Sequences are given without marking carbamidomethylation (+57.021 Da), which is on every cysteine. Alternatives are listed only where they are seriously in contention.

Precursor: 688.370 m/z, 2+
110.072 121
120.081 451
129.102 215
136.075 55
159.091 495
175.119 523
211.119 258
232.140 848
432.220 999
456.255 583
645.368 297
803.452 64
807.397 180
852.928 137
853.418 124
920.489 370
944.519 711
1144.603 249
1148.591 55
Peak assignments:
- imm F, 120.081
- y1, 175.119
- b2-NH3, 211.119
- y2, 232.140
- y4, 432.220
- b4, 456.255
- y7, 807.397
- y8, 920.489
- b8, 944.519
- b10, 1144.603
- y10, 1148.591
Possible peptides:
1. ARIDIFLDAEGR (0.99)
Matched intensity: 78% | Cleavages seen: 6 of 11 | From protein: Acetyl-coenzyme A carboxylase carboxyl transferase subunit beta (accD, Q88LD9) | Location: 63-74 | Protein's organism: Pseudomonas putida | Observed mass: 1374.725 Da | Order not fixed by the main ion series: A1-R2, I3-D4, F6-D8, A9-E10

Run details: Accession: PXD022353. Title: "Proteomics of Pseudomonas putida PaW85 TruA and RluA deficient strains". The sample under study is from Pseudomonas putida KT2440. Sample details: strain: PaW85 (KT2440 isogenic); material: whole cells; genotype: wild type; medium: M9 glucose + casamino acids; time: mid-log phase. Protein cleavage by trypsin. Spectra were acquired on LTQ Orbitrap XL.